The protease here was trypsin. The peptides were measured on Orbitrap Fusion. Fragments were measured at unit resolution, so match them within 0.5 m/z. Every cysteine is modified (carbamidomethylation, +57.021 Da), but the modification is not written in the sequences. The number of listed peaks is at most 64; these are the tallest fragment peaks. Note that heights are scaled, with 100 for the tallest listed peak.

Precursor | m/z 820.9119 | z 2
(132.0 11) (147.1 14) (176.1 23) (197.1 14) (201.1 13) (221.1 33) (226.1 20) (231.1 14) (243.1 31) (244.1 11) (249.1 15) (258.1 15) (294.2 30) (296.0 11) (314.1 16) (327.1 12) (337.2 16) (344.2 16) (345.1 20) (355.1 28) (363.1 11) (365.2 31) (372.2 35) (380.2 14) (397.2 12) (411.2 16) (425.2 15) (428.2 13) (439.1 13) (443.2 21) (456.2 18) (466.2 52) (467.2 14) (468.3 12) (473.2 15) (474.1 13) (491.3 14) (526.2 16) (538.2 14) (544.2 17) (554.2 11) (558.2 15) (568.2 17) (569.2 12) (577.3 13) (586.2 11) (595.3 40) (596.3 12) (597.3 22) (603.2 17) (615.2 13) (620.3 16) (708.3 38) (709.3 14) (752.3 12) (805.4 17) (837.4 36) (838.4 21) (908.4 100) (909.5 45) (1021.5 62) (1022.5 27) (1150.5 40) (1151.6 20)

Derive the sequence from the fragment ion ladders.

Precursor: m/z 820.9119; charge: 2+; neutral mass: 1639.809 Da.

Here is the y series, read from the C-terminus and starting from water plus a proton (19.018):
y1 147.1: +128.1 = K/Q
y2 294.2: +147.1 = F
y3 365.2: +71.0 = A
y4 466.2: +101.0 = T
y5 595.3: +129.1 = E
y6 708.3: +113.0 = L/I
y7 837.4: +129.1 = E
y8 908.4: +71.0 = A
y9 1021.5: +113.1 = L/I
y10 1150.5: +129.0 = E
Delta mass, final y ion to intact peptide (MH+): 490.3 = a gap of unknown composition

b ladder, starting at 1.007 for a proton, read from the N-terminus:
b2 249.1: +248.1 = possibly F + T, or M(+15.99) + T
b3 363.1: +114.0 = N
b4 491.3: +128.2 = K/Q
b5 620.3: +129.0 = E

Together the steps give <gap 248.1>N(K/Q)ELAELETAF(K/Q), with each open stretch written as its mass. Leu and Ile weigh the same, so both are written L.

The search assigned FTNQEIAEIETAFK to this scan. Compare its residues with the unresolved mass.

248.1 Da is FT, whose residues add up to 248.116.
Whole peptide: calculated 1639.809 Da, measured 1639.809.

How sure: 99%
Fragment assignments: 147.1: y1 | 221.1: a2 | 231.1: b2-H2O | 249.1: b2 | 294.2: y2 | 345.1: b3-H2O | 363.1: b3 | 365.2: y3 | 466.2: y4 | 467.2: y4 iso1 | 473.2: b4-H2O | 491.3: b4 | 577.3: y5-H2O | 595.3: y5 | 596.3: y5 iso1 | 603.2: b5-NH3 | 620.3: b5 | 708.3: y6 | 709.3: y6 iso1 | 837.4: y7 | 838.4: y7 iso1 | 908.4: y8 | 909.5: y8 iso1 | 1021.5: y9 | 1022.5: y9 iso1 | 1150.5: y10 | 1151.6: y10 iso1